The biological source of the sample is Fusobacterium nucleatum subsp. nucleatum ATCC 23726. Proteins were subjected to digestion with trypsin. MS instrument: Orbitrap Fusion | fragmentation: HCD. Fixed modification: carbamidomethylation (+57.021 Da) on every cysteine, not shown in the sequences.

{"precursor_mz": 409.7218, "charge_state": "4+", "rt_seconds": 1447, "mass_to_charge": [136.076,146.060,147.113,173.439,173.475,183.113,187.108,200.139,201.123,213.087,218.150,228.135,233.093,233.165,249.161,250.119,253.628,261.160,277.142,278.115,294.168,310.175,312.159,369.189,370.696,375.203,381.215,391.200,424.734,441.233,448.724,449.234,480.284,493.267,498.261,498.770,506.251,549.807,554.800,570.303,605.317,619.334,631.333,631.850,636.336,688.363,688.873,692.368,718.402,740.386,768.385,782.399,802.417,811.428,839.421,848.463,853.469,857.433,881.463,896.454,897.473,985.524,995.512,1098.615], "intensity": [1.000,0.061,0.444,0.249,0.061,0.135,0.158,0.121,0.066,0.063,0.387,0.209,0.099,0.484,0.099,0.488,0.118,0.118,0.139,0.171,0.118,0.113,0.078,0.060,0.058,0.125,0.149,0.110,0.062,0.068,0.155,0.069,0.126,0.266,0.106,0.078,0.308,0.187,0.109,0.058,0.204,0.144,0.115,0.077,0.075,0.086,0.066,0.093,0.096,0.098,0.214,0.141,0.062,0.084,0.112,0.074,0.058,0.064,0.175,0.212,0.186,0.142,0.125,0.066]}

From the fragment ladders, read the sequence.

The precursor at m/z 409.7218, charge 4+, has a neutral mass of 1634.858 Da.

y series read C-terminus first; origin at water plus a proton (19.018):
y1 147.113: +128.095 = K
y2 218.150: +71.037 = A
y3 381.215: +163.065 = Y
y4 480.284: +99.069 = V
y6 692.368: +212.084 = a gap that may be D + P (this step gives no order)
y7 848.463: +156.095 = R
y8 985.524: +137.061 = H
y9 1098.615: +113.091 = L/I
Mass difference, last y ion to MH+: 537.25 = a gap (residues unknown)

b ions read from the N-terminal end; the starting point is a proton (1.007):
b2 261.160: +260.153 = a gap that may be F + L/I (this step gives no order)
b3 375.203: +114.043 = N

b 375.203 plus y 1098.615 differs from the neutral mass plus two protons by 163.05 = Y

Sequence with mass gaps: (260.153 Da)NYLHR(212.084 Da)VYAK. L = Leu or Ile.

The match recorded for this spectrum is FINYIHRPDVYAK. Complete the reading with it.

FI accounts for the 260.153 gap (calc. 260.152).
PD accounts for the 212.084 gap (calc. 212.080).
The whole peptide comes to 1634.857 Da, against 1634.858 measured.

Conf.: confident, 99%
Ion assignments:
ion	m/z
y(1)	147.113
y(2)	218.150
y(3)	381.215
y(4)	480.284
y(6)	692.368
y(7)	848.463
y(7)++	424.734
y(8)	985.524
y(8)++	493.267
y(9)	1098.615
y(9)++	549.807
y(10)++	631.333
y(11)++	688.363
b(2)	261.160
b(3)	375.203
y(2)-H2O	200.139
y(2)-NH3	201.123
b(10)-H2O++	619.334
a(2)	233.165
int PD	213.087
int IN	228.135
int NY-CO	250.119
int NY	278.115
int HR	294.168
int RPD	369.189
int INY	391.200
int HRPD	506.251
Imm-Y	136.076